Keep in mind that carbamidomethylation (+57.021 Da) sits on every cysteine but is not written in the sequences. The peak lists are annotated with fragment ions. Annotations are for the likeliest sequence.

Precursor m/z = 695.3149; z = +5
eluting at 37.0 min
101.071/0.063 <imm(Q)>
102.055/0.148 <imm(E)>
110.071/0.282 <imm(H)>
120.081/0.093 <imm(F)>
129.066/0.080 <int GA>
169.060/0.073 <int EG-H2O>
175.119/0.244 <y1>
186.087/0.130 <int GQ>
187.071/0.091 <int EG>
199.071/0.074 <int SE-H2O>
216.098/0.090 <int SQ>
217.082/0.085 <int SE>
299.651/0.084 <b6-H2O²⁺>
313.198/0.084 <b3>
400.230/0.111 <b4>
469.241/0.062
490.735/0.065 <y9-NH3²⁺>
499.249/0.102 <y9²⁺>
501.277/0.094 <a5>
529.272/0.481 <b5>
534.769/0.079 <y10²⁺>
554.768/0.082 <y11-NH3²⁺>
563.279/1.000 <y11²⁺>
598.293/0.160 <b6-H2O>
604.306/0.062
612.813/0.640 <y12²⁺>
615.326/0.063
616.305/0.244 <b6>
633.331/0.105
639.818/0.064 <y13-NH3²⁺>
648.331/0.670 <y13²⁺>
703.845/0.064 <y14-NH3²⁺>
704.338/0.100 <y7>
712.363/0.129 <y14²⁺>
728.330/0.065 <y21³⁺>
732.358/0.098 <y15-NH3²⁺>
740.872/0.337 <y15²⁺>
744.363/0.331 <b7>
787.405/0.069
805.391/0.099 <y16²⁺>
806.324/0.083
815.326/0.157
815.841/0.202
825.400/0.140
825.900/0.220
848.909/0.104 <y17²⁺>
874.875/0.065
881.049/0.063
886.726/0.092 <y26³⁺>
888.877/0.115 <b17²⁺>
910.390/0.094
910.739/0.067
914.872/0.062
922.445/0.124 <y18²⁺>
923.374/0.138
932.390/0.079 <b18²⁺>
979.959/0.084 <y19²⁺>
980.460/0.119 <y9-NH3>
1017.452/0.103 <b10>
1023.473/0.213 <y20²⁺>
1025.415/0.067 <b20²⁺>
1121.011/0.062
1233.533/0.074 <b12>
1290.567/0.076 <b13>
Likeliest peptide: RGVSESQASDSEGHSDFSEGQAVGAHRQSGAGQ(+0.98)R
Probability correct: 50%
Next best: RGVSESQASDSEGHSDFSEGQAVGAHRQ(+0.98)SGAGQR, probability 45%
Precursor neutral mass: 3471.538 Da

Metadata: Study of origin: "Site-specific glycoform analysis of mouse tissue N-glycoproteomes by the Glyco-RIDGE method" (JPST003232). The sample material stems from Mus musculus. Sample details: material: stomach. Enzyme: trypsin. Instrument | LTQ Orbitrap Velos.